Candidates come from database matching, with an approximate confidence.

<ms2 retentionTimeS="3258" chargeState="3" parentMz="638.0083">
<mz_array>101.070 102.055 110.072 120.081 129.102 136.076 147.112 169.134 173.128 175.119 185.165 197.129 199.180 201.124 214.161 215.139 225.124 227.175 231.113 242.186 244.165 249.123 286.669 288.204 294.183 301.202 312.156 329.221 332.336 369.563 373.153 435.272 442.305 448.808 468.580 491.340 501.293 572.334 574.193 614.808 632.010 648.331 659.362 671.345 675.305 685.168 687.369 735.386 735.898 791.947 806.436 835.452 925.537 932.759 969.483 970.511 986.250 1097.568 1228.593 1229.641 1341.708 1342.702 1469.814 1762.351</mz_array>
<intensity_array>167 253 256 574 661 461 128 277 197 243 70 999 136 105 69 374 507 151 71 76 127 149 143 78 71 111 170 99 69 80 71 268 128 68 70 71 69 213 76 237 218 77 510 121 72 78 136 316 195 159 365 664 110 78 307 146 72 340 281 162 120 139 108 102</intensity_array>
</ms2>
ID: (+42.01)-SLSLKIMQYFSHFIR - very strong
Molecular formula: C90H138N22O22S
Calculated monoisotopic mass: 1911.0077 Da
Mass error: -2.4 ppm
Intensity explained: 60%
Cleavages seen: 13 of 14
Protein: Thyroglobulin (TG, P01266)
Position in protein: 2650-2664
Protein's organism: Homo sapiens
Measured neutral mass: 1911.003 Da
Stretches of unproven order: S1-L2
Fragment matches: 101.070 imm Q; 102.055 a1; 110.072 imm H; 120.081 imm F; 136.076 imm Y; 173.128 LS-CO internal; 175.119 y1; 201.124 LS internal; 215.139 a2; 225.124 b2-H2O; 242.186 LK internal; 286.669 y4++; 288.204 y2; 312.156 b3-H2O; 329.221 SLK internal; 435.272 y3; 442.305 LSLK internal; 572.334 y4; 614.808 y9++; 632.010 precursor-H2O+++; 659.362 y5; 671.345 y10++; 735.386 y11++; 791.947 y12++; 806.436 y6; 835.452 y13++; 969.483 y7; 1097.568 y8; 1228.593 y9

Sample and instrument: Sample: Homo sapiens. Peptides were produced with trypsin as the protease. Precursor fragmentation: HCD.